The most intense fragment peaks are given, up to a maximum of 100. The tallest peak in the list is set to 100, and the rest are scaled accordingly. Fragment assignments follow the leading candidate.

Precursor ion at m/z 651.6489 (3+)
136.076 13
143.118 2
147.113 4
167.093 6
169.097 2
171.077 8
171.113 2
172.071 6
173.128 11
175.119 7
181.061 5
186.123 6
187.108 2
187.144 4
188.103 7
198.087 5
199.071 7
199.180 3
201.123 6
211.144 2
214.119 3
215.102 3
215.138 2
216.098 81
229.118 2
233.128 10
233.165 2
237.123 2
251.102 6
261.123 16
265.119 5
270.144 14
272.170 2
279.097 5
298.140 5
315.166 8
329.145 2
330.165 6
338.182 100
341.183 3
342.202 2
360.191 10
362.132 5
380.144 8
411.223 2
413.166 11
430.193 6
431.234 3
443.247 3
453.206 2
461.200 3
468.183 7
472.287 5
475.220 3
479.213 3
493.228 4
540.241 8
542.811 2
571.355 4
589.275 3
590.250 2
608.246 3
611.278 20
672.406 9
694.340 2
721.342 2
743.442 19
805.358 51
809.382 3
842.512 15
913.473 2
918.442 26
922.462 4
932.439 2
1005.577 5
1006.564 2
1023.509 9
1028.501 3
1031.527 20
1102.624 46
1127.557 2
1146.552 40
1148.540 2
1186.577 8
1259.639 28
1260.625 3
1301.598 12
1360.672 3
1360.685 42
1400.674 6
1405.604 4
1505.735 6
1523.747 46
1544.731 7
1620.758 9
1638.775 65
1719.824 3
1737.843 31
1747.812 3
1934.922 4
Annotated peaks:
175.119  y1
338.182  y2
453.206  y3
540.241  y4
611.278  y5
805.358  y6
918.442  y7
1031.527  y8
1146.552  y9
1259.639  y10
1360.685  y11
1523.747  y12
1638.775  y13
1737.843  y14
216.098  b2
315.166  b3
430.193  b4
1505.735  y12-H2O
1620.758  y13-H2O
1719.824  y14-H2O
198.087  b2-H2O
199.071  b2-NH3
298.140  b3-NH3
413.166  b4-NH3
188.103  a2
186.123  internal NV-CO
187.108  internal VD-CO
187.144  internal TI-CO
201.123  internal ID-CO
214.119  internal NV
215.102  internal VD
215.138  internal TI
229.118  internal ID
237.123  internal YT-CO
251.102  internal DY-CO
265.119  internal YT
279.097  internal DY
329.145  internal NVD
330.165  internal TID
342.202  internal IDL
362.132  internal DYT-H2O
380.144  internal DYT
443.247  internal TIDL
468.183  internal H(cam)ASD
479.213  internal VDYT
493.228  internal DYTI
136.076  imm. Y
Interpretation: TNVDYTIDLLH(cam)ASDYR (confidence 0.90)
Modified residues: carbamidomethylation on H11; Precursor mass error: -1.4 ppm; Matched intensity: 70%; Bond coverage: 14 of 15; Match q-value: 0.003; Observed mass: 1951.925 Da; Stretches of unproven order: T1-N2

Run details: Sampled organism(s): Arabidopsis thaliana. Sample details: strain: Col-0; material: root; treatment: biotin 150 µM, 1 h; extract: streptavidin pull-down of biotinylated proteins. Proteolysis: trypsin. MS/MS acquired on Q Exactive HF. Fragments with a clear isotope pattern were recalculated as singly charged ions.